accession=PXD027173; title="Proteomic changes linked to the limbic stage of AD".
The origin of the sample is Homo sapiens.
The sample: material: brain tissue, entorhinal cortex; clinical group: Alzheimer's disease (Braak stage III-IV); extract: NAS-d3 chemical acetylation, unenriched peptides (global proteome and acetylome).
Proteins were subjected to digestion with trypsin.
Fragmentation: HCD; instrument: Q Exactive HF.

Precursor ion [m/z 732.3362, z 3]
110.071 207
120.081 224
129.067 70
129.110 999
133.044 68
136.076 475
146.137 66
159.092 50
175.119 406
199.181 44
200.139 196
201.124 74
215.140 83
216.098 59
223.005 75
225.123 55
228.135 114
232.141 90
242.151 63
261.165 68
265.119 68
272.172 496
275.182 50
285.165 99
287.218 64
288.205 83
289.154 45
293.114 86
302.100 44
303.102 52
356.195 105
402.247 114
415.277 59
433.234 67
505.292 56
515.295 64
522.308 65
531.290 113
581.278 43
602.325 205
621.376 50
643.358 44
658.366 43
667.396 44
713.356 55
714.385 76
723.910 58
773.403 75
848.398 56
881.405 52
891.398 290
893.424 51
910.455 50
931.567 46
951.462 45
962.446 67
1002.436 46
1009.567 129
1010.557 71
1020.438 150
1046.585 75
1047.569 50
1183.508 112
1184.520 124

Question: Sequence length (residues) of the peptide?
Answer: 18 residues.

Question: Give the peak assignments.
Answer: 133.044 -> Imm-C(cam), 136.076 -> Imm-Y, 175.119 -> y1, 200.139 -> a2, 228.135 -> b2, 288.205 -> y2, 302.100 -> internal DEG, 356.195 -> b3, 402.247 -> y3, 531.290 -> y4, 602.325 -> y5, 713.356 -> b6, 881.405 -> b8-H2O, 891.398 -> y7, 1002.436 -> y8-H2O, 1020.438 -> y8, 1183.508 -> y9, 1184.520 -> y9+i

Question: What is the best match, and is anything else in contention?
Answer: NIQLEDEGIYEC[Carbamidomethyl]EAENIR, almost certain

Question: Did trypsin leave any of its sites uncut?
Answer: None present.

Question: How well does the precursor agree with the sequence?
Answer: Calculated m/z 732.3356 implies an error of +0.9 ppm.

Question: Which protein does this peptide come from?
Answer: Contactin-1 (CNTN1, Q12860), residues 299 to 316.